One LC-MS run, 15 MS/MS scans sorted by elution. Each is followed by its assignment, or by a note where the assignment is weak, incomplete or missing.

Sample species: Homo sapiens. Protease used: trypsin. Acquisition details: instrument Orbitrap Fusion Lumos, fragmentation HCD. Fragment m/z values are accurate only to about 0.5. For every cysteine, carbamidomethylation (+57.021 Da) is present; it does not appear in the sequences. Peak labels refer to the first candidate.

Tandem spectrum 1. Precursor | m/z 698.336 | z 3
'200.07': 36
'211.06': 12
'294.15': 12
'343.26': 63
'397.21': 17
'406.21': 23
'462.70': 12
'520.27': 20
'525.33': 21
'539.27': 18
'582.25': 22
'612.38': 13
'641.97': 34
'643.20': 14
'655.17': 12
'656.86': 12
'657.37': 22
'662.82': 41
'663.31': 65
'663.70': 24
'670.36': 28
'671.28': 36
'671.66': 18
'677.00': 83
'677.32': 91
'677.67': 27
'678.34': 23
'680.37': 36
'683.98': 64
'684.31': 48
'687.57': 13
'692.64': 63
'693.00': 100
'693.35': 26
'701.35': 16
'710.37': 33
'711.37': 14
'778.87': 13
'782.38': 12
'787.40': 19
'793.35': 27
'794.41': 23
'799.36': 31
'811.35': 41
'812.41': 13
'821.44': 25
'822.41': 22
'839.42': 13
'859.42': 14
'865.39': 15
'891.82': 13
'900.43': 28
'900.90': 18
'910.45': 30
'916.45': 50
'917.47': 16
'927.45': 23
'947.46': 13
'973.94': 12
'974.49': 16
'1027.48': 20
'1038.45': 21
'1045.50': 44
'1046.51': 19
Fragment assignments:
- b1, 200.07
- y2, 294.15
- y3-NH3, 406.21
- y4, 520.27
- b4, 539.27
- b5, 670.36
- parent-H2O+++, 692.64
- b6-NH3, 782.38
- b12++, 787.40
- b6, 799.36
- y6-H2O, 821.44
- y6, 839.42
- b14++, 900.43
- y7, 910.45
- b7, 927.45
- y15++, 947.46
- b15++, 973.94
- y8, 1038.45
Interpretation: (+43.01)-RPLEMEQQQAYRPEM(+15.99)K (0.85)
Modifications: carbamylation on the N-terminus and oxidation on M15 | Protein match: Heterogeneous nuclear ribonucleoprotein U-like protein 1 (HNRNPUL1, Q9BUJ2) | Organism: Homo sapiens

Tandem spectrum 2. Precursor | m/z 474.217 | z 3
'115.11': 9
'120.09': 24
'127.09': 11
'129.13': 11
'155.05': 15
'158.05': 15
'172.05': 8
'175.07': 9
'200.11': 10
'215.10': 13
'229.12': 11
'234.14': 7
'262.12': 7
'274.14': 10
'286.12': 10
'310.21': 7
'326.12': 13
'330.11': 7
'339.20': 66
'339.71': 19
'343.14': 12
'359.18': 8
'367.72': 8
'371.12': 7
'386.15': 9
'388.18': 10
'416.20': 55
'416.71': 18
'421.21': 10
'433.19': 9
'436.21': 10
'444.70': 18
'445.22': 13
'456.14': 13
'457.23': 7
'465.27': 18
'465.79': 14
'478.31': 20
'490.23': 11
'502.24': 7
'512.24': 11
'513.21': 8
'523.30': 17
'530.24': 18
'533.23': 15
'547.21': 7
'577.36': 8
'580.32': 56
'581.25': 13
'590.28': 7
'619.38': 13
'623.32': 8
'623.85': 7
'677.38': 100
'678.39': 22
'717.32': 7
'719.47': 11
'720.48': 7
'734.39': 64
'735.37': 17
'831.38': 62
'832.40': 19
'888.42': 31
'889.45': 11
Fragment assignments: none made
Interpretation: no peptide assigned

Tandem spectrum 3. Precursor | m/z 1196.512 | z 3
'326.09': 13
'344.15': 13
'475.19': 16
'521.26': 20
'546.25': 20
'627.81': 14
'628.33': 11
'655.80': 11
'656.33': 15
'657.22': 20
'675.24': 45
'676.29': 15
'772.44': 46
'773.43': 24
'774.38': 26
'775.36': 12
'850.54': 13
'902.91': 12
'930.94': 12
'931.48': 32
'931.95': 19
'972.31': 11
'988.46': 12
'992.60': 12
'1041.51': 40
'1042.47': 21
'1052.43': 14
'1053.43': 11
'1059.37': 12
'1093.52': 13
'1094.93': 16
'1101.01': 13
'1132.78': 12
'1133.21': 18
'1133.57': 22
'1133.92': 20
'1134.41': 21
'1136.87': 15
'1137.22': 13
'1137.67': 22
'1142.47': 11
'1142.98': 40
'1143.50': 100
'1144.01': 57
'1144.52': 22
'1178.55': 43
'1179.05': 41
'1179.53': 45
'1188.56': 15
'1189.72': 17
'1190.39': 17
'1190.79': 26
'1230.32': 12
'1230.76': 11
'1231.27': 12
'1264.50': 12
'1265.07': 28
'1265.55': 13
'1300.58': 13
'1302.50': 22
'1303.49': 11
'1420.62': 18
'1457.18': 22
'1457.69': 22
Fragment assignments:
- b5-H2O, 326.09
- b5, 344.15
- b6, 475.19
- b7, 546.25
- y13++, 655.80
- b8-H2O, 657.22
- b8, 675.24
- b8 isotope, 676.29
- y7, 772.44
- y7 isotope, 773.43
- y19++, 930.94
- b21-H2O++, 931.95
- b11 or y20++, 988.46
- y10, 1041.51
- y10 isotope, 1042.47
- b12, 1059.37
- y23++, 1143.50
- y24++, 1178.55
- parent-H2O+++, 1190.39
- y26++ or b28-H2O++, 1264.50
- b15, 1302.50
- b15 isotope, 1303.49
Interpretation: GGGGDMAEPSEAGDAPPDDGPPGELGPDGPDGPEEKGR picked at isotope +1 (0.90)
Modifications: none | Protein match: U1 small nuclear ribonucleoprotein 70 kDa (SNRNP70, P08621) | Organism: Homo sapiens

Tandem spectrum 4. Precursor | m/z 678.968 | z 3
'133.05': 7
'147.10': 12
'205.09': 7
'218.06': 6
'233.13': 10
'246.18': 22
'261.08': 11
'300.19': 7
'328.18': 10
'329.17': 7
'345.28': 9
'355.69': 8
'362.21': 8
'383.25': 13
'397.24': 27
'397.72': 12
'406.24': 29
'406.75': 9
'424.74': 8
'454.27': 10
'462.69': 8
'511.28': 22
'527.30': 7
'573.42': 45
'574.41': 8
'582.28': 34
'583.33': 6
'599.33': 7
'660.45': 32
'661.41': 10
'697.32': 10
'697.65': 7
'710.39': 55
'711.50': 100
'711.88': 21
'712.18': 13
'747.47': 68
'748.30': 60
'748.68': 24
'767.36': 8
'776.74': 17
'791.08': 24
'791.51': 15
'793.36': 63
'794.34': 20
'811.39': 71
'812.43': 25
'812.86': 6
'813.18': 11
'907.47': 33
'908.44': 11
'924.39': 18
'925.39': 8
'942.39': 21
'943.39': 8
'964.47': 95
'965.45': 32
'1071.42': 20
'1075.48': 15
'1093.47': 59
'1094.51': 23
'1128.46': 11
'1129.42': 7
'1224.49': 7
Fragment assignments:
- y1, 147.10
- a2, 218.06
- y2, 246.18
- y3-NH3, 328.18
- y3, 345.28
- b6++, 355.69
- b3, 383.25
- b7++, 406.24
- y8++, 454.27
- b4, 511.28
- b9-H2O++, 527.30
- y5, 573.42
- y5 isotope, 574.41
- b5, 582.28
- b5 isotope, 583.33
- y6, 660.45
- y6 isotope, 661.41
- b6, 710.39
- y7, 747.47
- b7-H2O, 793.36
- b7, 811.39
- b7 isotope, 812.43
- y8, 907.47
- y8 isotope, 908.44
- b8-H2O, 924.39
- b8, 942.39
- b8 isotope, 943.39
- y9, 964.47
- y9 isotope, 965.45
- b9, 1071.42
- y10-H2O, 1075.48
- y10, 1093.47
- y10 isotope, 1094.51
- b10, 1128.46
- b10 isotope, 1129.42
- y11, 1224.49
Interpretation: (+43.01)-AMHQAQTMEGCSSPMVVK (0.75)

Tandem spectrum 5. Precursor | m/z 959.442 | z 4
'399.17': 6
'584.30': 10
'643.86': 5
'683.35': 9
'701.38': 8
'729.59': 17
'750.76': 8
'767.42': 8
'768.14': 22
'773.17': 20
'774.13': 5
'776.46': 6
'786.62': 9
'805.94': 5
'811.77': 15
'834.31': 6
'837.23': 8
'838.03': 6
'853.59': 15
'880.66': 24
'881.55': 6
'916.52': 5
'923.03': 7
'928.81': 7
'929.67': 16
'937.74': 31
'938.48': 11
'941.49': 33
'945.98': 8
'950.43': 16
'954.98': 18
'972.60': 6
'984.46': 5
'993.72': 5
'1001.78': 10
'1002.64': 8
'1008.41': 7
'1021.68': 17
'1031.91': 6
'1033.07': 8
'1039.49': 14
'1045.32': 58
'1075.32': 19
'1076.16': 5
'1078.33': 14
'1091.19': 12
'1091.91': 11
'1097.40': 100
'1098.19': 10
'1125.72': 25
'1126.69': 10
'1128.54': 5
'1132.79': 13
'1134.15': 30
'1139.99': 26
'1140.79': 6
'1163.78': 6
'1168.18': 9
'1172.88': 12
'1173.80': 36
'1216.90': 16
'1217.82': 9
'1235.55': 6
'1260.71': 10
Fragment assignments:
- b4-H2O, 399.17
- b6-H2O or b11-H2O++, 584.30
- b7-H2O, 683.35
- y13++, 729.59
- y14++ or y21-H2O+++, 773.17
- y22+++, 811.77
- y15++, 837.23
- y16++, 880.66
- b17++, 916.52
- y17++, 937.74
- y18++, 1001.78
- y19++, 1075.32
- y20++, 1132.79
- y21++, 1168.18
- y22++, 1216.90
Interpretation: EGETQGVAFEHESPADFQNSQSPVQDQDKSQLSGR picked at isotope +2 (0.75); else EGETQGVAFEHESPADFQNSQSPVQDQDKSQ(+0.98)LSGR picked at isotope +1 (0.15); else EGETQGVAFEHESPADFQN(+0.98)SQSPVQDQDKSQLSGR picked at isotope +1 (0.05)
Protein match: RNA-binding protein 6 (RBM6, P78332) | Organism: Homo sapiens

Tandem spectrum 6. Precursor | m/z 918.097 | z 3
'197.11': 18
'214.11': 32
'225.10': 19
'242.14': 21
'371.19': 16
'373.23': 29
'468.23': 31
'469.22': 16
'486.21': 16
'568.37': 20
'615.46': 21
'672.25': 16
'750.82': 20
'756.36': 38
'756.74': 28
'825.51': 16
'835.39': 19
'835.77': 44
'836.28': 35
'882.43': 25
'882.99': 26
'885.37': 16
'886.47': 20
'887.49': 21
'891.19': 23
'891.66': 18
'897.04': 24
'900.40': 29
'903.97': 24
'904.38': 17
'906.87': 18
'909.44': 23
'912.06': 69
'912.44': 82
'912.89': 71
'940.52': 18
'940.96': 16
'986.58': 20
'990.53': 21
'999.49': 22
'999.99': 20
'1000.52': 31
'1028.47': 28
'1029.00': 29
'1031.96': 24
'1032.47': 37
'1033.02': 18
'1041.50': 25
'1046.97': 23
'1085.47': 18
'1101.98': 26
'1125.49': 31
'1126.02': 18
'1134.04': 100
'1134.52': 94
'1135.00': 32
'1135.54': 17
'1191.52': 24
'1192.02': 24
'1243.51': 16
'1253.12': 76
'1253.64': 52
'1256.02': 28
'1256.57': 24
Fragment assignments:
- a2, 214.11
- b2-NH3, 225.10
- b2, 242.14
- b3, 371.19
- y3, 373.23
- b4-H2O, 468.23
- b4, 486.21
- y21+++, 756.36
- y16++, 882.43
- y8, 886.47
- parent-H2O+++, 912.44
- y9 or y18++, 999.49
- y19++, 1028.47
- y20++, 1085.47
- y21++, 1134.04
- y22++, 1191.52
- b12-H2O, 1243.51
- y23++, 1256.02
Interpretation: QLEDPN(+0.98)GSFSNAEM(+15.99)SELSVAQKPEK (0.35); else QLEDPNGSFSN(+0.98)AEM(+15.99)SELSVAQKPEK (0.25); else QLEDPNGSFSNAEM(+15.99)SELSVAQ(+0.98)KPEK (0.15)

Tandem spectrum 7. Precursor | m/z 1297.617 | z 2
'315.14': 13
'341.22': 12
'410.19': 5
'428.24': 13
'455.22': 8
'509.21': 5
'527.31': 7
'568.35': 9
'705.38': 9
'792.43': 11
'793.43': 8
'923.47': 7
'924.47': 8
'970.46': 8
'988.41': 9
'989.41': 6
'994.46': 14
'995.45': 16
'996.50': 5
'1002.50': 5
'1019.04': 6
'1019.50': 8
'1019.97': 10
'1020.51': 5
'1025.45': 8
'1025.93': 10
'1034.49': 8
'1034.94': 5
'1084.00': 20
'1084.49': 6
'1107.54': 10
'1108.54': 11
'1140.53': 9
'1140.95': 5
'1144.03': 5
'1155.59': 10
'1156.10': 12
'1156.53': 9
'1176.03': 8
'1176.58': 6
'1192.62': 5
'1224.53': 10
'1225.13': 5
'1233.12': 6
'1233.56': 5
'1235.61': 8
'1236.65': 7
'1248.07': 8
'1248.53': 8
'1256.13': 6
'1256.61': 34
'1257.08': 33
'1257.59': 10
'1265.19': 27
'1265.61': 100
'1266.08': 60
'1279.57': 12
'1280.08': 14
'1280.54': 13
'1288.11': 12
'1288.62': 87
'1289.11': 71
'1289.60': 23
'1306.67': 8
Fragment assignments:
- b3, 315.14
- y3, 341.22
- b4-H2O, 410.19
- b4, 428.24
- y4, 455.22
- b5-H2O, 509.21
- b5, 527.31
- y5, 568.35
- y6, 705.38
- y7, 792.43
- y8, 923.47
- b9-H2O, 970.46
- b9, 988.41
- b9 isotope, 989.41
- y9, 994.46
- y20++, 1084.00
- y10, 1107.54
- y21++, 1140.53
- b22++, 1155.59
- y11, 1235.61
- y11 isotope, 1236.65
- parent-H2O++, 1288.11
- y12, 1306.67
Interpretation: ENALVQM(+15.99)ADGNQAQLAMSHLNGHK picked at isotope +1 (0.35); else ENALVQM(+15.99)ADGN(+0.98)QAQLAMSHLNGHK (0.35); else ENALVQM(+15.99)ADGNQ(+0.98)AQLAMSHLNGHK (0.20); else ENALVQ(+0.98)M(+15.99)ADGNQAQLAMSHLNGHK (0.05)
Protein match: Polypyrimidine tract-binding protein 1 (PTBP1, P26599) | Organism: Homo sapiens

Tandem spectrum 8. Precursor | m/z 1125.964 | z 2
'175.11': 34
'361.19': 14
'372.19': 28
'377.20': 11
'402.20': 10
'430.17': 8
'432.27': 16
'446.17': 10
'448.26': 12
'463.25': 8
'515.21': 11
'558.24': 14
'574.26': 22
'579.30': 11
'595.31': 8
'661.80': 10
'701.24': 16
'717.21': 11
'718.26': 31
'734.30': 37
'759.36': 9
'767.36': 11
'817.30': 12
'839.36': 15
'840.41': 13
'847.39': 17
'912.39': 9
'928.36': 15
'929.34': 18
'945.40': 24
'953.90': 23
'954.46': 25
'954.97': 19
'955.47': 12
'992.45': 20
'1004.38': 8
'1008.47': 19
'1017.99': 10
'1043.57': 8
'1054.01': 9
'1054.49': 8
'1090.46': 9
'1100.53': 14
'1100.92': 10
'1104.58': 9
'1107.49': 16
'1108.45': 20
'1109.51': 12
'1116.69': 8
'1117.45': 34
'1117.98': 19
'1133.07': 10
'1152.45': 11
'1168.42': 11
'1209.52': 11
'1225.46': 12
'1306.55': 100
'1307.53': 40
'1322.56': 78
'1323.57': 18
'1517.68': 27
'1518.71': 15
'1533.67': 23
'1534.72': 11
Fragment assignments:
- y1, 175.11
- y2, 377.20
- a4, 402.20
- b4, 430.17
- y3, 448.26
- b5, 558.24
- y4, 595.31
- y11++, 661.80
- b6-NH3, 701.24
- b6, 718.26
- y13++, 767.36
- y14++, 847.39
- b8-NH3, 912.39
- b8, 929.34
- y16++, 1004.38
- y8, 1008.47
- y18++, 1090.46
- parent-H2O++, 1116.69
- y9, 1168.42
- y10 or b11-H2O, 1225.46
- y11, 1322.56
- y11 isotope, 1323.57
- y13, 1533.67
- y13 isotope, 1534.72
Interpretation: AGDWQCPNPGCGNQNFAW(+15.99)R (0.45); else AGDWQCPNP(+15.99)GCGNQNFAWR (0.15); else AGDW(+15.99)QCPNPGCGNQNFAWR (0.05)

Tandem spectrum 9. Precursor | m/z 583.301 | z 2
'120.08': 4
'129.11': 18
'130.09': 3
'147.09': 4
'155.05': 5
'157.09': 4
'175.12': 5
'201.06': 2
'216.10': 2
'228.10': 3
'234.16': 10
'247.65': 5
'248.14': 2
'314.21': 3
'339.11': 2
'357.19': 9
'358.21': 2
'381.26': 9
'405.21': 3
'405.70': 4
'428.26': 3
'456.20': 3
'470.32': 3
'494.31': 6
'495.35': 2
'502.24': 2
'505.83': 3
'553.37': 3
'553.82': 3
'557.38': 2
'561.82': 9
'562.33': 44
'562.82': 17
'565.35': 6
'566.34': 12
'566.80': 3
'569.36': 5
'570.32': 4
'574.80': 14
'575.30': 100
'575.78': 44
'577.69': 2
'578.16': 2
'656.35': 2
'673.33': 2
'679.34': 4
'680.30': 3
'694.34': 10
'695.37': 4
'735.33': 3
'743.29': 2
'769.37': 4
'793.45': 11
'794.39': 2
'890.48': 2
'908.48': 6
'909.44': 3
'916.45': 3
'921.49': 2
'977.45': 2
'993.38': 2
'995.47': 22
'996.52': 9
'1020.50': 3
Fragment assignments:
- a1, 129.11
- y1, 175.12
- b2, 228.10
- y2-NH3, 314.21
- b3-H2O, 339.11
- b3, 357.19
- b3 isotope, 358.21
- b4, 470.32
- y3, 494.31
- y3 isotope, 495.35
- b5, 557.38
- y5-NH3, 679.34
- y7-NH3, 921.49
Interpretation: (+43.01)-LAELSDYRR (0.40)

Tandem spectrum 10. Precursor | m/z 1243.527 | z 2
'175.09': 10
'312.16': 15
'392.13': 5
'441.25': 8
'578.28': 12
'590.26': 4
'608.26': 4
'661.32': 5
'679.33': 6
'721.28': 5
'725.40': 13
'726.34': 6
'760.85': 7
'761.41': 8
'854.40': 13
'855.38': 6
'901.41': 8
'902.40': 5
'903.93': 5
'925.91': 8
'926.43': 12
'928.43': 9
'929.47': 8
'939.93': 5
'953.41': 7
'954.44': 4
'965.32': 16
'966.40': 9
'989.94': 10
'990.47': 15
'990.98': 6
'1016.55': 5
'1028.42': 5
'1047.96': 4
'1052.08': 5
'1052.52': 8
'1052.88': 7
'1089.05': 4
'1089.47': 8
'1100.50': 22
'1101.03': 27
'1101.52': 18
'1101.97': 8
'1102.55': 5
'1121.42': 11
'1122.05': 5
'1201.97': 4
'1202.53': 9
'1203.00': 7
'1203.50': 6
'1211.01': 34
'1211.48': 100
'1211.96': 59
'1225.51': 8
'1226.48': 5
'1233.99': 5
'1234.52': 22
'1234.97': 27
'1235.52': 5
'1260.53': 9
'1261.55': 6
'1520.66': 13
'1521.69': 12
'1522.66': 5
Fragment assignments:
- y1, 175.09
- y2, 312.16
- b3, 392.13
- y3, 441.25
- y4, 578.28
- b5-H2O, 590.26
- b5, 608.26
- b6-H2O, 661.32
- b6, 679.33
- y5, 725.40
- y5 isotope, 726.34
- y11++, 760.85
- y6, 854.40
- y6 isotope, 855.38
- y14++, 903.93
- y7, 953.41
- y7 isotope, 954.44
- b9, 965.32
- b9 isotope, 966.40
- y16++, 989.94
- y8, 1100.50
- y18++, 1121.42
- b11, 1225.51
- b11 isotope, 1226.48
- parent-H2O++, 1233.99
- parent-NH3++, 1234.97
- y9, 1260.53
- y9 isotope, 1261.55
- y11, 1520.66
- y11 isotope, 1521.69
Interpretation: MIM(+15.99)DTAGNDPYCFVEFHEHR picked at isotope +1 (0.75); else M(+15.99)IMDTAGNDPYCFVEFHEHR picked at isotope +1 (0.20)
Protein match: Cytotoxic granule associated RNA binding protein TIA1 (TIA1, P31483) | Organism: Homo sapiens

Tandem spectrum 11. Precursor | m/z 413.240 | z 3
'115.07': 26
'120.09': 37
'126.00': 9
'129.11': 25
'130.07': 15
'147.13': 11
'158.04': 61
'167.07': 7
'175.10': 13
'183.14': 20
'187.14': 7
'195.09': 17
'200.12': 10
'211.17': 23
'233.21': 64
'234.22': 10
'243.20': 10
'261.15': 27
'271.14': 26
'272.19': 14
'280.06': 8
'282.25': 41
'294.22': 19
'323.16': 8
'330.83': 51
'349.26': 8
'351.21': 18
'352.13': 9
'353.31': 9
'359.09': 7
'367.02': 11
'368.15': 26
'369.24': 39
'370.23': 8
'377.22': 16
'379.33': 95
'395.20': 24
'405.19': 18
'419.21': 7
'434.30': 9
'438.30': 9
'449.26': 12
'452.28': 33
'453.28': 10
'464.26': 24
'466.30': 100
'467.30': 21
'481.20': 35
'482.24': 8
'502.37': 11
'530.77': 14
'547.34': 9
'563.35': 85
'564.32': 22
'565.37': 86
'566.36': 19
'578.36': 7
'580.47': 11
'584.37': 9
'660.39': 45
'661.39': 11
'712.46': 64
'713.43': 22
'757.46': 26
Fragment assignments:
- b1, 158.04
- y1, 175.10
- a2, 243.20
- b2, 271.14
- y2, 272.19
- y5++, 282.25
- y6++, 330.83
- b3-NH3 or y3-H2O, 351.21
- b3, 368.15
- y3, 369.24
- y3 isotope, 370.23
- y7++, 379.33
- y4-NH3, 449.26
- b4-NH3, 464.26
- y4, 466.30
- y4 isotope, 467.30
- b4, 481.20
- b4 isotope, 482.24
- y5, 563.35
- y5 isotope, 564.32
- b5, 578.36
- y6, 660.39
- y6 isotope, 661.39
- y7, 757.46
Interpretation: (+43.01)-NLPLPPPPPPR (0.85)
Modifications: carbamylation on the N-terminus | Protein match: Heterogeneous nuclear ribonucleoprotein K (HNRNPK, P61978) | Organism: Homo sapiens

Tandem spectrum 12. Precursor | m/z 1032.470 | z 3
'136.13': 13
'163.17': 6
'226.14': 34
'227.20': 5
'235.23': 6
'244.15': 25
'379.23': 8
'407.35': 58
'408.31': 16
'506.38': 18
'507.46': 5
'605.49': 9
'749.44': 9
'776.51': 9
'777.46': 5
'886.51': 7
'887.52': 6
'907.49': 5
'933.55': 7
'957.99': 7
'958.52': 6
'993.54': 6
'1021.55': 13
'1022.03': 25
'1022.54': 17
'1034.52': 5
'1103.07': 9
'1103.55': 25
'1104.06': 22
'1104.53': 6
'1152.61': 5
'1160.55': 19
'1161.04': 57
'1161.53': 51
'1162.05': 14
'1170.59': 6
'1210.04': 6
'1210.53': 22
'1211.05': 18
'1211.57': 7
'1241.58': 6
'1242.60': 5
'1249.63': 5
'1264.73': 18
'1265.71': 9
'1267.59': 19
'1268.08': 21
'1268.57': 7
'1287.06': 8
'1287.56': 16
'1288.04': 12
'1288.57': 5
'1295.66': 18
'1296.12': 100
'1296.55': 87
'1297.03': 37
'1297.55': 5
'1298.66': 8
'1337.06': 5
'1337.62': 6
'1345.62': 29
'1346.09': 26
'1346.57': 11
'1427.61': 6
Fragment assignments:
- imm(Y), 136.13
- b2-H2O, 226.14
- b2, 244.15
- a3, 379.23
- b3, 407.35
- b3 isotope, 408.31
- b4, 506.38
- b4 isotope, 507.46
- y7, 749.44
- b7, 776.51
- b7 isotope, 777.46
- y8, 886.51
- y19++, 1021.55
- y20++, 1103.07
- y10-H2O, 1152.61
- y21++, 1160.55
- y10, 1170.59
- y22++, 1210.53
- y11, 1241.58
- y11 isotope, 1242.60
- y24++, 1295.66
- b13-NH3, 1337.62
Interpretation: (+43.01)-SIYVGNVDYGATAEELEAHFHGCGSVNR (0.35)

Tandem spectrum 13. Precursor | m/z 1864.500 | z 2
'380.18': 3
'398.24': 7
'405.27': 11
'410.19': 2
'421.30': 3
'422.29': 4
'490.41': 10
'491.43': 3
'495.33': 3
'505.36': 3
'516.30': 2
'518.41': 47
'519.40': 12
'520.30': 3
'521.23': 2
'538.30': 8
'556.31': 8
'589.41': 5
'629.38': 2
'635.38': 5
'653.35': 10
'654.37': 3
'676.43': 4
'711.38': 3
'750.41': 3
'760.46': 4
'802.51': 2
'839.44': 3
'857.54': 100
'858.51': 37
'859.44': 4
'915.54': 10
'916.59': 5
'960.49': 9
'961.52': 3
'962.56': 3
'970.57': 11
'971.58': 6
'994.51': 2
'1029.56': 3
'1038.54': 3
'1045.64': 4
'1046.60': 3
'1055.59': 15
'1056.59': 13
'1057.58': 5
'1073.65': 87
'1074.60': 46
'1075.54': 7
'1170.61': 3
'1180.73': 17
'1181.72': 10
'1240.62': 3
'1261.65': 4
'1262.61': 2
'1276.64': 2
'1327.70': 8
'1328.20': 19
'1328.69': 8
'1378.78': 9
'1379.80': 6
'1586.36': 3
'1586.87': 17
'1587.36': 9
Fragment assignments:
- b5-H2O, 410.19
- y5, 505.36
- b6-H2O, 538.30
- b6, 556.31
- b7-H2O, 635.38
- b7, 653.35
- b7 isotope, 654.37
- b8, 750.41
- y8, 760.46
- y9-H2O, 839.44
- y9, 857.54
- y9 isotope, 858.51
- b10, 960.49
- b10 isotope, 961.52
- y10, 970.57
- y10 isotope, 971.58
- a11, 1045.64
- b11-H2O, 1055.59
- b11, 1073.65
- b11 isotope, 1074.60
- b12, 1170.61
- y12, 1180.73
- y12 isotope, 1181.72
- y29++, 1328.20
- y14, 1378.78
- y14 isotope, 1379.80
- y34++, 1586.36
Interpretation: ASPATQPPPLLPPSATGPDATVGGPAPTPLLPPSATASVK picked at isotope +1 (0.90)
Modifications: none | Protein match: KH domain-containing, RNA-binding, signal transduction-associated protein 1 (KHDRBS1, Q07666) | Organism: Homo sapiens

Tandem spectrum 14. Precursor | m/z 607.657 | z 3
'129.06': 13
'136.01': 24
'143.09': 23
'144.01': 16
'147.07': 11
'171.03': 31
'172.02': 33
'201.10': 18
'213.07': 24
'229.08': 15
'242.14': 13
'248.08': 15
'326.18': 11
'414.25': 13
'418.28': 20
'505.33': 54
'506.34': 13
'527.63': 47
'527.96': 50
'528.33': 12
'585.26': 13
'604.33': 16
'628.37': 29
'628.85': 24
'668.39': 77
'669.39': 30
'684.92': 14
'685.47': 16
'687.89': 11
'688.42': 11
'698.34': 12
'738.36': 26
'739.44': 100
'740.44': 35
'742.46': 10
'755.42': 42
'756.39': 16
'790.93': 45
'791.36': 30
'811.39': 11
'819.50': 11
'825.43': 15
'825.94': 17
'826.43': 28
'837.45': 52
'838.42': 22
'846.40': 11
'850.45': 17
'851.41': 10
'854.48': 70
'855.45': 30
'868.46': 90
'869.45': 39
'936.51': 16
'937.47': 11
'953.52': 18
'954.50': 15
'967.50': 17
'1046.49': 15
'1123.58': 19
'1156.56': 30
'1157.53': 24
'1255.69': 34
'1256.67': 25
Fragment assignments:
- y1-H2O, 129.06
- imm(Y), 136.01
- y1, 147.07
- b1, 172.02
- y2, 248.08
- y4, 418.28
- y5, 505.33
- y5 isotope, 506.34
- b4, 585.26
- y6, 668.39
- y6 isotope, 669.39
- b5, 698.34
- b6-NH3, 738.36
- y7, 739.44
- y7 isotope, 740.44
- b6, 755.42
- b6 isotope, 756.39
- y15++, 825.94
- a7, 826.43
- y8-H2O, 850.45
- y8-H2O isotope, 851.41
- b7, 854.48
- b7 isotope, 855.45
- y8, 868.46
- y8 isotope, 869.45
- b8-NH3, 936.51
- b8-NH3 isotope, 937.47
- b8, 953.52
- y9, 967.50
- y11, 1123.58
Interpretation: (+43.01)-QLYHLGVVEAYSGLTK (0.90)
Modifications: carbamylation on the N-terminus | Protein match: ATP-dependent RNA helicase A (DHX9, Q08211) | Organism: Homo sapiens

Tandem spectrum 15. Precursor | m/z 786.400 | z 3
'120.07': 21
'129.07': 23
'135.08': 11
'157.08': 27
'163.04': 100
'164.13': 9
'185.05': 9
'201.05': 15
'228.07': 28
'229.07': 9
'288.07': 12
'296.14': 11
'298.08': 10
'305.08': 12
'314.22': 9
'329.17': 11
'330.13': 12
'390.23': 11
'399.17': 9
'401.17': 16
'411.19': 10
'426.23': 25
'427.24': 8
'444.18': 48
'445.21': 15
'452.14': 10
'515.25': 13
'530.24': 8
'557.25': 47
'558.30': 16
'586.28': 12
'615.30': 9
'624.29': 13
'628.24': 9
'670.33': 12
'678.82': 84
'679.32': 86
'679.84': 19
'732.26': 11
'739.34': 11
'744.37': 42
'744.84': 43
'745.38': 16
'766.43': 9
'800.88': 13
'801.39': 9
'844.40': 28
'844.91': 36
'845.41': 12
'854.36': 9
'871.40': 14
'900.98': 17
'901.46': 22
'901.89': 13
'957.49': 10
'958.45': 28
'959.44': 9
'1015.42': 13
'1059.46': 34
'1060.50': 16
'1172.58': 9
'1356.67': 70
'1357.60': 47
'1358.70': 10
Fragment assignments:
- a1 or y1-H2O, 129.07
- b1, 157.08
- b2, 228.07
- b3, 329.17
- b4-H2O, 426.23
- b4-H2O isotope, 427.24
- b4, 444.18
- b4 isotope, 445.21
- y4, 515.25
- y10++, 530.24
- b5, 557.25
- b5 isotope, 558.30
- y5, 586.28
- b6, 670.33
- y13++, 679.32
- b7-H2O, 739.34
- y14++, 744.84
- y15++, 800.88
- y16++, 844.40
- y8-NH3, 854.36
- y8, 871.40
- y17++, 900.98
- y18++, 957.49
- y9, 958.45
- y9 isotope, 959.44
- y19++, 1015.42
- y10, 1059.46
- y10 isotope, 1060.50
- y11, 1172.58
- y13, 1356.67
- y13 isotope, 1357.60
Interpretation: (+43.01)-LATDLLSLMPSLTSGEVAHCAK (0.90)
Modifications: carbamylation on the N-terminus | Protein match: FAST kinase domain-containing protein 4 (TBRG4, Q969Z0) | Organism: Homo sapiens